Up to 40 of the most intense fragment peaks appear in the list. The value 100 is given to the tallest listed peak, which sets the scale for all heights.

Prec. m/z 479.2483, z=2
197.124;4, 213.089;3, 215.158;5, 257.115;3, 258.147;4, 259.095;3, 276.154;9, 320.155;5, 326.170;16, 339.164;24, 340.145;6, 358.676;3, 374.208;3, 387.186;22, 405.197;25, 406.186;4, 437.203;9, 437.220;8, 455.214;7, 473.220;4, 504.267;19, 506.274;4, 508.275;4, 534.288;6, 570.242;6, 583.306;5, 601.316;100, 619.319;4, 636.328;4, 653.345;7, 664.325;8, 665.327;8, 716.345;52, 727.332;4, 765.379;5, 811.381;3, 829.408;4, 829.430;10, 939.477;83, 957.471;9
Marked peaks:
  276.154 y_2 +EK
  405.197 y_3 +E
  504.267 y_4 +V
  601.316 y_5 +P
  716.345 y_6 +D
  358.676 y_6^2
  829.430 y_7 +L
  811.381 b_7
  258.147 y_2-18
  387.186 y_3-18
  583.306 y_5-18
  339.164 b_3-18
  437.203 b_4-17
  664.325 b_6-18
  326.170 internal LDP
  455.214 internal PVEE
Best match: QLDPVEEK - 99%
Modified residues: none
Chemical formula: C41H68N10O16
Precursor mass error: +0.6 ppm
Explained intensity: 62%
Bonds covered: 7 of 7
From protein: MICOS subunit MIC26 (MIC26, P50087)

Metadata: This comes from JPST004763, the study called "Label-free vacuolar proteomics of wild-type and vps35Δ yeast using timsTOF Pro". Sample: Saccharomyces cerevisiae. Sample conditions: strain: BY4741; material: isolated vacuoles; genotype: vps35 deletion; time: stationary phase. Cleaved with trypsin. MS/MS acquired on timsTOF Pro.